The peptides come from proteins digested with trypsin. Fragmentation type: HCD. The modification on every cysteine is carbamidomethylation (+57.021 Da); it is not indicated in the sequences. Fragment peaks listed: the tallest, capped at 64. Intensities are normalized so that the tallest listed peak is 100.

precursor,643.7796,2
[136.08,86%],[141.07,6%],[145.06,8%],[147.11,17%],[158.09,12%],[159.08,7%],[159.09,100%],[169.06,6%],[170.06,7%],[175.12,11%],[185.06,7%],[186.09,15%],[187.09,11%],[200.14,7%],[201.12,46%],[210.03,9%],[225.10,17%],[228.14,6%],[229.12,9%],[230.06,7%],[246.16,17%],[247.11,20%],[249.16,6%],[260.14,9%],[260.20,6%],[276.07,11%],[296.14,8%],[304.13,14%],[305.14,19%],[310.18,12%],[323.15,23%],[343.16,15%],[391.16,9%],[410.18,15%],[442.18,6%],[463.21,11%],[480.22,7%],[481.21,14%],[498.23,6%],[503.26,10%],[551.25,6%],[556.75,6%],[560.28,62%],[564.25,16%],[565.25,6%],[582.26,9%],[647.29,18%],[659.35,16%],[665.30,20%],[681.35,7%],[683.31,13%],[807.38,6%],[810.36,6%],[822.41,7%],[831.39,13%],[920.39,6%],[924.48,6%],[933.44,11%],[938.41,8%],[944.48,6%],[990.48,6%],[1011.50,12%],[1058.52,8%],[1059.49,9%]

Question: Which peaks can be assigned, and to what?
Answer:
| m/z | ion |
|---|---|
| 136.08 | Y immonium |
| 147.11 | y1 |
| 276.07 | b2 |
| 310.18 | y2 |
| 681.35 | y5 |
| 924.48 | y8 |
| 1011.50 | y9 |

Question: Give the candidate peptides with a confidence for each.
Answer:
  CDSGSVELEYK (confidence 90%)

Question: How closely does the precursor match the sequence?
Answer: Calc. m/z 643.7821, error -3.9 ppm.

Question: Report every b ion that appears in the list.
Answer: b2.